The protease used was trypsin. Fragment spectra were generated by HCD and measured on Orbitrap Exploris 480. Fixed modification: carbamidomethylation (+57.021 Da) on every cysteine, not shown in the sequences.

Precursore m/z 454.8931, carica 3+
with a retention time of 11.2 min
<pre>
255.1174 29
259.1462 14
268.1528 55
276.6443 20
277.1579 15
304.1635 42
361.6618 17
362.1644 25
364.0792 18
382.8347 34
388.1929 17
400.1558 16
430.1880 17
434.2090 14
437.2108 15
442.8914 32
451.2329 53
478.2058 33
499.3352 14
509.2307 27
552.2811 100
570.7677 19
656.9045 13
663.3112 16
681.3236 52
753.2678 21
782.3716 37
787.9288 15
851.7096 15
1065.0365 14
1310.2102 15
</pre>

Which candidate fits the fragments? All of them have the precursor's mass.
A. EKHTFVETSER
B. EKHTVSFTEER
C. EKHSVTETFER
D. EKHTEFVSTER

Best fit: C

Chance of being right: 0.99
Marked peaks: 304.1635 = y2 | 451.2329 = y3 | 552.2811 = y4 | 276.6443 = y4++ | 681.3236 = y5 | 782.3716 = y6 | 434.2090 = y3-NH3 | 663.3112 = y5-H2O